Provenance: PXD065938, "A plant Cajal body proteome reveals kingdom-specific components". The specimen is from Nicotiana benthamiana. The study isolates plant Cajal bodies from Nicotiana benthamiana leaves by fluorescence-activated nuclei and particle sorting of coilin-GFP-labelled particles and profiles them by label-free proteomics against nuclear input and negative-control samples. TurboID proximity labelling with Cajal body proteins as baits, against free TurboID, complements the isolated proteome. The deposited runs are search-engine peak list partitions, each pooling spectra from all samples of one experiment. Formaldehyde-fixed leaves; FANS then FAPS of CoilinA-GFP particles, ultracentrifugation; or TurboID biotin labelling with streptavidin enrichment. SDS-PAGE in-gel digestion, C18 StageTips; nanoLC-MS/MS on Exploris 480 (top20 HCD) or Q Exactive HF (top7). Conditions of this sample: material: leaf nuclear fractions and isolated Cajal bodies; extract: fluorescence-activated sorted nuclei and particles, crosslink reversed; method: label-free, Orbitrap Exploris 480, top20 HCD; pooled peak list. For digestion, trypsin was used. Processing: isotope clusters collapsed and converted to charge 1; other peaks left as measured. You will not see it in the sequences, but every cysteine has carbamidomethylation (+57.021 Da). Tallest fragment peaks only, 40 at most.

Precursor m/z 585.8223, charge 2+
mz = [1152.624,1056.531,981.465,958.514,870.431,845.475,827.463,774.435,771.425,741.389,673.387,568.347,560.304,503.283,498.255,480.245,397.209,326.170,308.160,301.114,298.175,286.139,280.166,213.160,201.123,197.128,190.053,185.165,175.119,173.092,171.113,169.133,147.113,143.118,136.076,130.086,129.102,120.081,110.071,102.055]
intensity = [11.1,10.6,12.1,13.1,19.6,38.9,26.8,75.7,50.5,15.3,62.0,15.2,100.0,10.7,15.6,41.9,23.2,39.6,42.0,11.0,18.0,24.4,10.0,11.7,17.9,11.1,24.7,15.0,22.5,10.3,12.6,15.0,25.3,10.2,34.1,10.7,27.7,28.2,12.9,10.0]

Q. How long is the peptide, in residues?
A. 11 residues in total.

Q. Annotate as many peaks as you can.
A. 147.113 [y1] | 503.283 [y4] | 560.304 [y5] | 673.387 [y6] | 774.435 [y7] | 845.475 [y8] | 326.170 [b3] | 397.209 [b4] | 498.255 [b5] | 129.102 [y1-18] | 130.086 [y1-17] | 827.463 [y8-18] | 308.160 [b3-18] | 480.245 [b5-18] | 298.175 [a3] | 143.118 [internal IG-28] | 171.113 [internal IG] | 173.092 [internal AT] | 301.114 [internal GEN] | 102.055 [E immonium]

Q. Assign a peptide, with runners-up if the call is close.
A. [Gln->pyro-Glu]-QTIATIGENIK
Estimated probability: 99%